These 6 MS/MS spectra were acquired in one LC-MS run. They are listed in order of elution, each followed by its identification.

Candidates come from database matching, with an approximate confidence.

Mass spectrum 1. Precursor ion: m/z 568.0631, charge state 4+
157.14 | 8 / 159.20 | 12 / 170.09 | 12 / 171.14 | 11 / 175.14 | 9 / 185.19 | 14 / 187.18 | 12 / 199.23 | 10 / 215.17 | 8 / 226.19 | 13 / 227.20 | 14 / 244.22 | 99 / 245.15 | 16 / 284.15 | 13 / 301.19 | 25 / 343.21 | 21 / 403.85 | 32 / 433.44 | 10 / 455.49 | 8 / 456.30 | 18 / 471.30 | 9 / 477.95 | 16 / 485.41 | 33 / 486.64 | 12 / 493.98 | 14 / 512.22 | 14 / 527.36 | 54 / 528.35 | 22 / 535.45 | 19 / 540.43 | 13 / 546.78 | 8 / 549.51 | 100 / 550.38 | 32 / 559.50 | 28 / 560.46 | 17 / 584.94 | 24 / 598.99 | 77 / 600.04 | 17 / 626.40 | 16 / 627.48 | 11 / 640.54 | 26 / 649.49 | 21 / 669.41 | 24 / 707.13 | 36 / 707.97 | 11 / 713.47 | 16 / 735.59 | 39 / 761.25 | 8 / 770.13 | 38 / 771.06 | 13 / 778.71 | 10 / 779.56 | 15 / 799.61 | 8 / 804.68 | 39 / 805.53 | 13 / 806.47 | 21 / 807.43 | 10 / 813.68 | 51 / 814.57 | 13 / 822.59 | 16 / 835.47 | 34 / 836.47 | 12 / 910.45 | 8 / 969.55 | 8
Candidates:
1. RLNTLAHYQVTDGSSVALVPK: almost certain
Monoisotopic mass: 2268.2226 Da | Measured neutral mass: 2268.223 Da
Peak identities: 226.19: y2-H2O, 244.22: y2, 343.21: y3, 403.85: b7++, 456.30: y4, 485.41: b8++ or b4, 527.36: y5, 528.35: y5 iso1, 549.51: b9++, 598.99: b10++, 626.40: y6, 640.54: b11-H2O++, 649.49: b11++, 669.41: b6, 707.13: b12++, 713.47: y7, 735.59: b13++, 770.13: b14-H2O++, 806.47: b7, 807.43: b7 iso1, 822.59: b15++, 969.55: b8

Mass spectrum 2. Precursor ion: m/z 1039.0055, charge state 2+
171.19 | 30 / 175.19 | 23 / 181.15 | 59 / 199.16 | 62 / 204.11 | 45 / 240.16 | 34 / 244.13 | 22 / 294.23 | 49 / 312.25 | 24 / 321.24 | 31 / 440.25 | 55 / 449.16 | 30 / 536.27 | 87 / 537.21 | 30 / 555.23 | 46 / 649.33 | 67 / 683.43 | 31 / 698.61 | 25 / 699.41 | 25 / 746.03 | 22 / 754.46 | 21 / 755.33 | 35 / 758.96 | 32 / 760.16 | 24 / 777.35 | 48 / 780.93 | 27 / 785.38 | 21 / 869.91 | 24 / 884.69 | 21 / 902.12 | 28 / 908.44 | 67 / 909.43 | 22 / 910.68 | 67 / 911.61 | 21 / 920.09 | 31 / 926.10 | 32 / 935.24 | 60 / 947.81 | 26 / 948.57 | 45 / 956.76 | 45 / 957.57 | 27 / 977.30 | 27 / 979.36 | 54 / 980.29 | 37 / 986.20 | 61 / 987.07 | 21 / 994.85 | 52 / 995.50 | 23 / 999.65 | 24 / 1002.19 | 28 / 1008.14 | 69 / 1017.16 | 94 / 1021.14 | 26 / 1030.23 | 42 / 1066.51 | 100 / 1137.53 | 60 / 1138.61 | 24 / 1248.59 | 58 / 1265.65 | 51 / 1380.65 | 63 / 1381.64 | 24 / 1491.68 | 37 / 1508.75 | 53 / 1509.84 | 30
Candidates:
1. ASVPTIQDQASAMQLSQCAK: almost certain
Monoisotopic mass: 2075.9980 Da | Measured neutral mass: 2075.996 Da
Peak identities: 240.16: b3-H2O, 321.24: y3, 449.16: y4, 536.27: y5, 537.21: y5 iso1, 649.33: y6, 746.03: y14-H2O++, 755.33: y14++, 777.35: y7, 908.44: y8, 909.43: y8 iso1, 910.68: y17++, 979.36: y9, 980.29: y9 iso1, 1030.23: p-H2O++, 1066.51: y10, 1137.53: y11, 1138.61: y11 iso1, 1265.65: y12, 1380.65: y13, 1381.64: y13 iso1, 1508.75: y14, 1509.84: y14 iso1

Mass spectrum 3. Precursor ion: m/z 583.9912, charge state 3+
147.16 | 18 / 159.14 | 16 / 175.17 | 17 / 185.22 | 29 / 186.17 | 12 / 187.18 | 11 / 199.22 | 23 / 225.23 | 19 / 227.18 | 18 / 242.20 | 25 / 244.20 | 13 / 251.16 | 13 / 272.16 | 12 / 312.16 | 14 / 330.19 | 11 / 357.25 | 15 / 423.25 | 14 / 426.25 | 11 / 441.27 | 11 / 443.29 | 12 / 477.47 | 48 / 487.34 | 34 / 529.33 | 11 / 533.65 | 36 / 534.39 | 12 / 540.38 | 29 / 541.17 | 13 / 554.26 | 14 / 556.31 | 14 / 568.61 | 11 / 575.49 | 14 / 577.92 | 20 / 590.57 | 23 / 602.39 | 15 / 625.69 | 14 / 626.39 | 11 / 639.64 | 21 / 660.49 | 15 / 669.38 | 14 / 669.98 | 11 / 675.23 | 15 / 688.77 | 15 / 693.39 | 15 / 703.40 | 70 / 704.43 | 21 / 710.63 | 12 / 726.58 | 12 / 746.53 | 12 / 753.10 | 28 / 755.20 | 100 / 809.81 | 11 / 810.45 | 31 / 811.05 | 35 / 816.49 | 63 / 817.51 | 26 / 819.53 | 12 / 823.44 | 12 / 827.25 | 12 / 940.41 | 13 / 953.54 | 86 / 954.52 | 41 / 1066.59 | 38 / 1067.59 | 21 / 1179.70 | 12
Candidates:
1. IQGNSALLHITDLQAR: almost certain
Monoisotopic mass: 1748.9533 Da | Measured neutral mass: 1748.952 Da
Peak identities: 175.17: y1, 242.20: b2, 244.20: y4++, 357.25: y3-NH3, 477.47: y8++, 487.34: y4, 533.65: y9++, 554.26: b6-NH3, 590.57: y10++, 602.39: y5, 669.38: y12++, 688.77: b13++, 703.40: y6, 704.43: y6 iso1, 726.58: y13++, 753.10: b14++, 755.20: y14++, 816.49: y7, 817.51: y7 iso1, 953.54: y8, 954.52: y8 iso1, 1066.59: y9, 1067.59: y9 iso1, 1179.70: y10

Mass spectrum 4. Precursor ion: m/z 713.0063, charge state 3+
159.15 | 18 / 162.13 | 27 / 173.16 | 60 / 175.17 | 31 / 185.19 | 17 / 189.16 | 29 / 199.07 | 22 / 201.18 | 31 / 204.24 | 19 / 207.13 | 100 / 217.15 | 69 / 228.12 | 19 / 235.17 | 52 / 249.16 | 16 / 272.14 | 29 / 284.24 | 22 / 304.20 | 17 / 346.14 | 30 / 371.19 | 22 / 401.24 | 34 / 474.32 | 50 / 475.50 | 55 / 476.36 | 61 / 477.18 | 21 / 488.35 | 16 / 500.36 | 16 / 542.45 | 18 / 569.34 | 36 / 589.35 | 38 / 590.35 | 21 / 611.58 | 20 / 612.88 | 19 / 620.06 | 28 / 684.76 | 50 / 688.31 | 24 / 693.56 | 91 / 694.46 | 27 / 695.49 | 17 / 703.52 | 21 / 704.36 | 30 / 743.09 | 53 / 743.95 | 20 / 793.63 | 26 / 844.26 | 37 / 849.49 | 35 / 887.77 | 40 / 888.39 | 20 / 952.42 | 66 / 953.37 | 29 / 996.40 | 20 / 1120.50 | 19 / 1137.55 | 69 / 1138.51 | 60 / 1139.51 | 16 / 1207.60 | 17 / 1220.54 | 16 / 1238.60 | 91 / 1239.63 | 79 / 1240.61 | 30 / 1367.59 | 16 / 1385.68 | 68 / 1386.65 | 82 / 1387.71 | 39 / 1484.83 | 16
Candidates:
1. FSESTTVFTGQCFIDRNGK: almost certain
Monoisotopic mass: 2135.9946 Da | Measured neutral mass: 2135.997 Da
Peak identities: 204.24: y2, 207.13: a2, 217.15: b2-H2O, 235.17: b2, 346.14: b3-H2O, 474.32: y4, 569.34: y10++, 589.35: y5, 620.06: y11++, 693.56: y12++, 743.09: y13++, 793.63: y14++, 844.26: y15++, 849.49: y7, 887.77: y16++, 952.42: y8, 953.37: y8 iso1, 996.40: b18++, 1120.50: y10-NH3, 1137.55: y10, 1138.51: y10 iso1, 1238.60: y11, 1239.63: y11 iso1, 1385.68: y12, 1484.83: y13

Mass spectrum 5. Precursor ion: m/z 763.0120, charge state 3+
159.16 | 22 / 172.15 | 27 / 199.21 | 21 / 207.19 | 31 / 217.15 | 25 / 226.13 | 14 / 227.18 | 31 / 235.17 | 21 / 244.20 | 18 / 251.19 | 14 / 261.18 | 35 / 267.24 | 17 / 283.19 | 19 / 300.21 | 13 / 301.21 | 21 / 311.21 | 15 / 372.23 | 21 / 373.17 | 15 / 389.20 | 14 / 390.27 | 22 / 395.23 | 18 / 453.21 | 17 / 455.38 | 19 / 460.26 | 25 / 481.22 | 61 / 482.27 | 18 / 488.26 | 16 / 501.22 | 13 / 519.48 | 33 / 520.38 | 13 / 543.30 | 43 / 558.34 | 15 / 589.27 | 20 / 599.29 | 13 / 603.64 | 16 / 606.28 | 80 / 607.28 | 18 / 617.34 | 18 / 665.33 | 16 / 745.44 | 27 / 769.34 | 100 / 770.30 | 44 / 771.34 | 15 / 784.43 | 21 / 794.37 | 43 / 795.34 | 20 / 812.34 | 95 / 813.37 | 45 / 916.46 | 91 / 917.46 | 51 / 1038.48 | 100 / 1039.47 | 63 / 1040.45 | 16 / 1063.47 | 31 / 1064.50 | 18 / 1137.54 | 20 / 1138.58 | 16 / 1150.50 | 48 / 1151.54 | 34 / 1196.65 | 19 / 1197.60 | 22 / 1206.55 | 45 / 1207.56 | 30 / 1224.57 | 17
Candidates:
1. DDLHPSFPEVSFFYSEENK: almost certain
Monoisotopic mass: 2286.0117 Da | Measured neutral mass: 2286.014 Da
Peak identities: 261.18: y2, 372.23: y3-H2O, 390.27: y3, 453.21: a4, 455.38: b8++, 481.22: b4, 482.27: b4 iso1, 501.22: y4-H2O, 589.27: y5-NH3, 606.28: y5, 607.28: y5 iso1, 665.33: b6, 769.34: y6, 770.30: y6 iso1, 794.37: b7-H2O, 795.34: b7-H2O iso1, 812.34: b7, 813.37: b7 iso1, 916.46: y7, 917.46: y7 iso1, 1038.48: b9, 1039.47: b9 iso1, 1063.47: y8, 1064.50: y8 iso1, 1137.54: b10, 1138.58: b10 iso1, 1150.50: y9, 1151.54: y9 iso1, 1206.55: b11-H2O, 1207.56: b11-H2O iso1, 1224.57: b11

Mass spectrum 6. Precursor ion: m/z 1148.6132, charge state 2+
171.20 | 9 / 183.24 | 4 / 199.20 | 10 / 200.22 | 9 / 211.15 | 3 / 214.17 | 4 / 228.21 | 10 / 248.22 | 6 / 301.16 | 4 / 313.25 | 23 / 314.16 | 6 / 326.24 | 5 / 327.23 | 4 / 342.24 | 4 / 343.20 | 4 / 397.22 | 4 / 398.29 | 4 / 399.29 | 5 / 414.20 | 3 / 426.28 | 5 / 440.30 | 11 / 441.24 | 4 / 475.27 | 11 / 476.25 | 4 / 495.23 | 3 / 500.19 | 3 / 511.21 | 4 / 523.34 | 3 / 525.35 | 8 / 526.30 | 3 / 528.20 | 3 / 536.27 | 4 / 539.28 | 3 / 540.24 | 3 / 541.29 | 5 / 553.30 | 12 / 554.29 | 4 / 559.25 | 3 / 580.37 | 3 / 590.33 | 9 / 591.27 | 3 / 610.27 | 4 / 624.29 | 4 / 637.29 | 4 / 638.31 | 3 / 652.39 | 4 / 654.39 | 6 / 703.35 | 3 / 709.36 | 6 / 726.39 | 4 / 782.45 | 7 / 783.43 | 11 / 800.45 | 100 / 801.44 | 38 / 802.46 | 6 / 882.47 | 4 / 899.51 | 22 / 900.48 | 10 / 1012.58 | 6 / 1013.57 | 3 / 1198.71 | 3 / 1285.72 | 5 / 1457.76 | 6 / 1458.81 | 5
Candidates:
1. VVNLNGELGDSWIVPLDNLTK: almost certain
Monoisotopic mass: 2295.2111 Da | Measured neutral mass: 2295.212 Da
Peak identities: 171.20: a2, 199.20: b2, 248.22: y2, 313.25: b3, 398.29: a4, 426.28: b4, 475.27: y4, 476.25: y4 iso1, 523.34: b5-NH3, 540.24: b5, 580.37: b6-NH3, 590.33: y5, 591.27: y5 iso1, 703.35: y6, 709.36: b7-NH3, 726.39: b7, 782.45: y7-H2O, 783.43: y7-NH3, 800.45: y7, 801.44: y7 iso1, 882.47: y8-NH3, 899.51: y8, 900.48: y8 iso1, 1012.58: y9, 1013.57: y9 iso1, 1198.71: y10, 1285.72: y11, 1457.76: y13, 1458.81: y13 iso1

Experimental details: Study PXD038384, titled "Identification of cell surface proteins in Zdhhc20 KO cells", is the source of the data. The biological source of the sample is Mus musculus. ZDHHC20, a palmitoyl transferase found in an shRNA screen to promote the metastatic outgrowth of pancreatic cancer cells, was knocked out by CRISPR/Cas9 in mouse pancreatic cancer cells. The cell surface proteome of the knockout cells was compared with that of the parental cells. The sample: material: pancreatic cancer cells; genotype: wild type (parental); extract: cell surface biotinylation enrichment. The protease used was trypsin. Instrument: Orbitrap Fusion Lumos; fragmentation: HCD. Fragments were measured at unit resolution, so match them within 0.5 m/z.